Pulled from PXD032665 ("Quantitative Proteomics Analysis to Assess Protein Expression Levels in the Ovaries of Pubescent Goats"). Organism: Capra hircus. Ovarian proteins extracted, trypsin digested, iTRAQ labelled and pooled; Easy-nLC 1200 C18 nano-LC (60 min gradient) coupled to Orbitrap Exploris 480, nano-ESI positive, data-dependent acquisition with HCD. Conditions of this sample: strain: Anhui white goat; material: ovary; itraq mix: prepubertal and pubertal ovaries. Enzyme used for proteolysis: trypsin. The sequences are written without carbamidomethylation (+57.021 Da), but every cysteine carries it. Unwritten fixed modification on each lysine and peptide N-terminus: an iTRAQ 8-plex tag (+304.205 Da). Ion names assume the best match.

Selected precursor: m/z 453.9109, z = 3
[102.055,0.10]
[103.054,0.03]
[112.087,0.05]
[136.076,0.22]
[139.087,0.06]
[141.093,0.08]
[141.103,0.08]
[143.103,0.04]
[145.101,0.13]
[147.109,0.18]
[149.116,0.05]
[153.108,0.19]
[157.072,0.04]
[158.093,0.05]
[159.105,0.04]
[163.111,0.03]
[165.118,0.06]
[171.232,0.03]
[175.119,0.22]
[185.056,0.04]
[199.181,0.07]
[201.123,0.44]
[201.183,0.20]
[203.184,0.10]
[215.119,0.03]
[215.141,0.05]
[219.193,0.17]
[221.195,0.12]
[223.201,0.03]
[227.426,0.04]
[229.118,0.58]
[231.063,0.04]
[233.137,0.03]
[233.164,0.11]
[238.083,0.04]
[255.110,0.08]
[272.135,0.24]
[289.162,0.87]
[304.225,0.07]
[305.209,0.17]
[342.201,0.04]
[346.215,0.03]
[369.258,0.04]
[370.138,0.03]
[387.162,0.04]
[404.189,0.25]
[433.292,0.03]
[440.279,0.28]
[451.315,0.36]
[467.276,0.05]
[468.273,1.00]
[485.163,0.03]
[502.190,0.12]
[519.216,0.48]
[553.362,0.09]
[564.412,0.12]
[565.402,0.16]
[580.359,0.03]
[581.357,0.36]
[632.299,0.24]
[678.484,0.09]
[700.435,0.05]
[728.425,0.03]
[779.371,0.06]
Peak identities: 468.273 is b1; 289.162 is y2; 229.118 is internal LN[+0.9840]; 519.216 is y4; 201.123 is internal LN[+0.9840]-CO; 581.357 is b2; 440.279 is a1; 404.189 is y3; 632.299 is y5; 272.135 is y2-NH3; 136.076 is imm. Y; 175.119 is y1; 502.190 is y4-NH3; 553.362 is a2; 779.371 is y6; 158.093 is y1-NH3; 700.435 is a3; 112.087 is imm. R-NH3; 387.162 is y3-NH3; 231.063 is internal N[+0.9840]D; 728.425 is b3
Candidate peptides:
1) YLFLN[+0.9840]DNR, probability 99%
Modifications: deamidation on N5
Elemental formula: C55[13C]7H94N15[15N]O18
Error: -2.1 ppm
Matched intensity: 62%
Measured neutral mass: 1358.711 Da
Residues the ladder does not order: none